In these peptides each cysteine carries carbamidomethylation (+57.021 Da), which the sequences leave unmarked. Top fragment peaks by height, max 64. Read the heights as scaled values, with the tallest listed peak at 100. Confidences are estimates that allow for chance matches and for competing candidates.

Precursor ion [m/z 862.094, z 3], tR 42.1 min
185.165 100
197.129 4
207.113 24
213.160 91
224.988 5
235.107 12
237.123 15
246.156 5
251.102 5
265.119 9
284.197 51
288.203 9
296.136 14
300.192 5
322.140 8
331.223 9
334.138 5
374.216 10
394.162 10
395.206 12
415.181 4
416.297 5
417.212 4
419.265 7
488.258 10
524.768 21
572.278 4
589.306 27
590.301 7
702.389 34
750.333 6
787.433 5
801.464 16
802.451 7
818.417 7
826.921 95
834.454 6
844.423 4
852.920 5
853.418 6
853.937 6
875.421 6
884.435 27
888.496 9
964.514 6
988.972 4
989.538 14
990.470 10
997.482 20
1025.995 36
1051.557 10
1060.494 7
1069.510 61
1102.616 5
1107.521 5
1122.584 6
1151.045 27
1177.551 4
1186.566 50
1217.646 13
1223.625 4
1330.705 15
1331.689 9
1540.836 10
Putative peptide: LVAYSGPEN[Deamidated]GSRETASYVLTNGAAR (0.99)
Modifications: deamidation on N9 | Calculated monoisotopic mass: 2583.2565 Da | Intensity explained: 71% | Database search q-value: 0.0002 | From protein: 4-hydroxyphenylpyruvate dioxygenase (hppD, A0ABY6I8Q6) | Position in protein: 48-72 | Stretches of unproven order: L1-V2, P7-E8, G10-T14, G22-A23, A24-R25
Identified fragments: a2 185.165, internal AY-CO 207.113, b2 213.160, internal AY 235.107, y2 246.156, internal YS 251.102, b3 284.197, internal AYS 322.140, y4 374.216, y5 488.258, y6-NH3 572.278, y6 589.306, y7 702.389, y8 801.464, y16++ 826.921, y17++ 884.435, y9 964.514, y19-NH3++ 988.972, y19++ 997.482, y20++ 1025.995, y10 1051.557, y21++ 1069.510, y11 1122.584, y22++ 1151.045, y23-H2O++ 1177.551, y23++ 1186.566

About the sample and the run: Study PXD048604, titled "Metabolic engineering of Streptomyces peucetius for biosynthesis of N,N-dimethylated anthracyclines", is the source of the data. Taxonomy: Streptomyces peucetius subsp. caesius. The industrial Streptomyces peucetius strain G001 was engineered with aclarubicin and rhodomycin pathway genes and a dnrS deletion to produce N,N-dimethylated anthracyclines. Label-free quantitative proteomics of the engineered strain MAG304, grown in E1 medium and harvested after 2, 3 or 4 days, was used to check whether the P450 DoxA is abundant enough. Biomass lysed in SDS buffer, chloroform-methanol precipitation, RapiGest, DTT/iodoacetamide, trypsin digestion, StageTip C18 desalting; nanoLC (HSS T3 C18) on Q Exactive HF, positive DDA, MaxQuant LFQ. Proteolytic enzyme: trypsin. The spectra come from Q Exactive HF, and fragmentation was by HCD.